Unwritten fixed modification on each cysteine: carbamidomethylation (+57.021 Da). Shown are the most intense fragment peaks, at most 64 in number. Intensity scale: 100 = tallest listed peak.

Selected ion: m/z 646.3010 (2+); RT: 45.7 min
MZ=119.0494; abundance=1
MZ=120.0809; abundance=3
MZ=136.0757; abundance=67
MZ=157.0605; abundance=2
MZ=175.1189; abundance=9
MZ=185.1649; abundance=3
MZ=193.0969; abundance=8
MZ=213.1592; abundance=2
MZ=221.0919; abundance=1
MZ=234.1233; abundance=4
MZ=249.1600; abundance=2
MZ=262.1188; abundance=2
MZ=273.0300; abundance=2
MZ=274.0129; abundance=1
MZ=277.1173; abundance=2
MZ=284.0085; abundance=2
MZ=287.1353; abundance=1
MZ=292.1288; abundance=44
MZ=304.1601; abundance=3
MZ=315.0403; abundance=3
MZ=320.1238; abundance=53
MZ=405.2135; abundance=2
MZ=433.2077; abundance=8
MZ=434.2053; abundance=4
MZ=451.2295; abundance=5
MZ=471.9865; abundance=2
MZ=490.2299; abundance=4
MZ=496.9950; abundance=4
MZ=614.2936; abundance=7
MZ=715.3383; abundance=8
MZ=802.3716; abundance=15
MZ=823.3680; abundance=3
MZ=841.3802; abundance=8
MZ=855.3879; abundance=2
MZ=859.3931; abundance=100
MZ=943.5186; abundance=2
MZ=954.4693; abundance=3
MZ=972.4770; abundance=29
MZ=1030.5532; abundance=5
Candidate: (+42.01)-GGYIGSTYFER [almost certain]
Molecular formula: C59H82N14O19 | Calculated mass: 1290.5881 Da | Error: -0.5 ppm | Matched intensity: 89% | Protein: NEDD8-conjugating enzyme Ubc12 (UBE2M, P61081) | Protein positions: 170-180 | Order not shown by the fragments: G1-G2
Fragment annotation: imm F 120.0809; imm Y 136.0757; b2 157.0605; y1 175.1189; int GY-CO 193.0969; int GY 221.0919; int FE 277.1173; y2-NH3 287.1353; a3 292.1288; y2 304.1601; b3 320.1238; a4 405.2135; b4 433.2077; y3-NH3 434.2053; y3 451.2295; b5 490.2299; y4 614.2936; y5 715.3383; y6 802.3716; b8-H2O 823.3680; y7 859.3931; y8-H2O 954.4693; y8 972.4770

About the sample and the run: The analysed material came from Homo sapiens. Proteins were proteolysed with trypsin. Method used for fragmentation: HCD.